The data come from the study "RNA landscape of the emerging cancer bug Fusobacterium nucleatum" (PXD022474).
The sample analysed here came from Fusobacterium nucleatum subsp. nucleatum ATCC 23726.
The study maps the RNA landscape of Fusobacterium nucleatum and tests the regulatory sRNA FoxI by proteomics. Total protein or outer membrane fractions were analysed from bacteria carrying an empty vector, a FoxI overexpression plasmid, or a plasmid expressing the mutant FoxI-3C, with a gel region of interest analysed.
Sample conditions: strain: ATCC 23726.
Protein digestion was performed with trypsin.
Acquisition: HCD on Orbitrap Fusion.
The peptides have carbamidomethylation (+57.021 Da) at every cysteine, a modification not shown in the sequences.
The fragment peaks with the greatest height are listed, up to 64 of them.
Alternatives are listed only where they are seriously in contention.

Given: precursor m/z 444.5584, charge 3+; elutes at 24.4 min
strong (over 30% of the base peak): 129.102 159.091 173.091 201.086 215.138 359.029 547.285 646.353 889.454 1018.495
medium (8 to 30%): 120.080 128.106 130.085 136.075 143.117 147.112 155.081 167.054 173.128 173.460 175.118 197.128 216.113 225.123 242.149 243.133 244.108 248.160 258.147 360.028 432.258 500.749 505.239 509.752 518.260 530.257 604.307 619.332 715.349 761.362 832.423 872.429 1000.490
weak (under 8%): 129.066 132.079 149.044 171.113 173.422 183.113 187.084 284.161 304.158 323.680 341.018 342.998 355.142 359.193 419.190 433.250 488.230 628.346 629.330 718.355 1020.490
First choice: AEIEGWVDREK (99%)
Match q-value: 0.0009
Source protein: Thiamine biosynthesis protein (HMPREF0397_0208, D5RAH3)
Location: 153-163
Marked peaks: 129.102 y1-18 | 130.085 y1-17 | 147.112 y1 | 159.091 immonium W | 173.091 a2 | 201.086 b2 | 215.138 int EI-28 | 216.113 int GW-28 | 225.123 int EI-18 | 243.133 int EI | 244.108 int GW | 258.147 y2-18 | 323.680 y5^2+ | 432.258 y3 | 500.749 y8-18^2+ | 509.752 y8^2+ | 530.257 y4-17 | 547.285 y4 | 628.346 y5-18 | 629.330 y5-17 | 646.353 y5 | 872.429 y7-17 | 889.454 y7 | 1000.490 y8-18 | 1018.495 y8